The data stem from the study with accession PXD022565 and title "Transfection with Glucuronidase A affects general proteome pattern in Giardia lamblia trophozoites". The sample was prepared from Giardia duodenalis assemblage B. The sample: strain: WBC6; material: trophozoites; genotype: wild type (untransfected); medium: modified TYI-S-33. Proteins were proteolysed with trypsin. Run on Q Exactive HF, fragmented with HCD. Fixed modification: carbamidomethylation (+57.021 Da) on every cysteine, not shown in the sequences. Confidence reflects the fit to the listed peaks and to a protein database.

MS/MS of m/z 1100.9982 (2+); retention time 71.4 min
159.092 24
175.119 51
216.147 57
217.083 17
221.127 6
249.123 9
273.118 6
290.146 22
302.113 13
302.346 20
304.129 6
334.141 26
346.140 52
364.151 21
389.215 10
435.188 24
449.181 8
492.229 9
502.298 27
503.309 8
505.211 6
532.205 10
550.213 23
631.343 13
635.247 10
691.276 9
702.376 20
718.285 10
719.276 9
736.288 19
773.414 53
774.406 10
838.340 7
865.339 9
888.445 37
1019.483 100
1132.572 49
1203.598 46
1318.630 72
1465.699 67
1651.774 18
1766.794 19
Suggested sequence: DTFADWFDAIMDAAELVDR (prob. 99%)
Molecular formula: C98H141N23O33S; Calculated monoisotopic mass: 2199.9783 Da; Precursor error: +1.6 ppm; Intensity explained: 85%; Cleavages seen: 17 of 18; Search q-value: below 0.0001; Precursor neutral mass: 2199.982 Da; Residues whose order the peaks leave open: D1-T2
Explained peaks:
159.092 24 Imm-W
175.119 51 y1
216.147 57 ?
217.083 17 b2
221.127 6 internal-TF-28
249.123 9 internal-TF
273.118 6 y2-17
290.146 22 y2
302.113 13 internal-DW
302.346 20 ?
304.129 6 ?
334.141 26 internal-FAD
346.140 52 b3-18
364.151 21 b3
389.215 10 y3
435.188 24 b4
449.181 8 internal-DWF
492.229 9 ?
502.298 27 y4
503.309 8 ?
505.211 6 ?
532.205 10 b5-18
550.213 23 b5
631.343 13 y5
635.247 10 ?
691.276 9 ?
702.376 20 y6
718.285 10 b6-18
719.276 9 ?
736.288 19 b6
773.414 53 y7
774.406 10 ?
838.340 7 ?
865.339 9 b7-18
888.445 37 y8
1019.483 100 y9
1132.572 49 y10
1203.598 46 y11
1318.630 72 y12
1465.699 67 y13
1651.774 18 y14
1766.794 19 y15